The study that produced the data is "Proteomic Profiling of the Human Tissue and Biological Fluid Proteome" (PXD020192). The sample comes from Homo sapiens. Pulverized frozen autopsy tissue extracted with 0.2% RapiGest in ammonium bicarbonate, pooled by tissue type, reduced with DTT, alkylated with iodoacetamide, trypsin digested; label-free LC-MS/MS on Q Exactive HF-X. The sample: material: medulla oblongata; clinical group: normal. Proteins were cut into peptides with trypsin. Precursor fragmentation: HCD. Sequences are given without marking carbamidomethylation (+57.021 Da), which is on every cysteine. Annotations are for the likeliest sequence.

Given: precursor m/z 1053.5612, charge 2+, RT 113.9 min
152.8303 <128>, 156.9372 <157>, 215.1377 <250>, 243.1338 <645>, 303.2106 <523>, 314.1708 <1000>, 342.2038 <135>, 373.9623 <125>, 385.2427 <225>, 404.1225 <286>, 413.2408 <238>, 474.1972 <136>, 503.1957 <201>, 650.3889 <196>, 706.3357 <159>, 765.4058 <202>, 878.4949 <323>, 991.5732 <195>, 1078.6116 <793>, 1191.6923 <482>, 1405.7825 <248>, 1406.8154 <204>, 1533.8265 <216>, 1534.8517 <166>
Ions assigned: 215.1377 [a2], 243.1338 [b2], 314.1708 [b3], 342.2038 [LLD internal], 385.2427 [a4], 404.1225 [CQD internal], 413.2408 [b4], 650.3889 [y5], 765.4058 [y6], 878.4949 [y7], 991.5732 [y8], 1078.6116 [y9], 1191.6923 [y10], 1405.7825 [y12], 1533.8265 [y13]
Interpretation: LEAVCQDVLSLLDNYLIK
Confidence: high
Elemental formula: C94H156N22O30S
Monoisotopic mass: 2105.1078 Da
Precursor mass error: +0.0 ppm
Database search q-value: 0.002
Source protein: 14-3-3 protein gamma (YWHAG, P61981)
Protein's organism: Homo sapiens